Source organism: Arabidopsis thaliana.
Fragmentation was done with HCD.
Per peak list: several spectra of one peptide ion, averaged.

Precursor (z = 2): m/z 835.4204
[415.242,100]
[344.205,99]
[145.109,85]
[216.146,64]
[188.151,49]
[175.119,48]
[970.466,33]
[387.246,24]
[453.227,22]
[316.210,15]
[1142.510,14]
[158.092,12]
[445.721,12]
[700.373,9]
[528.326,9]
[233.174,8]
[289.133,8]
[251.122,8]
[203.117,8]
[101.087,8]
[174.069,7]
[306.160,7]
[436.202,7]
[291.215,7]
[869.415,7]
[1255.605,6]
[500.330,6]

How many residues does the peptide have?
14 residues in total.

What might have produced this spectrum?
(itraq4)-AQALGDTSSLEFMR
Match probability: 0.99

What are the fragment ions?
145.11	whole tag
158.09	y1-NH3
175.12	y1
188.15	a1
216.15	b1
289.13	y2-NH3
306.16	y2
316.21	a2
344.21	b2
387.25	a3
415.24	b3
436.20	y3-NH3
453.23	y3
500.33	a4
528.33	b4
700.37	b6
869.42	y7
970.47	y8
1142.51	y10
1255.61	y11

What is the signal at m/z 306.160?
m/z 306.160 represents y2, namely the last 2 residues (MR), charge 1+.

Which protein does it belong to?
Heat shock protein 90-5, chloroplastic (HSP90-5, Q9SIF2), residues 657 to 670.

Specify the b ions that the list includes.
b1, b2, b3, b4 and b6.

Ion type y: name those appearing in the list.
y1, y2, y3, y7, y8, y10 and y11.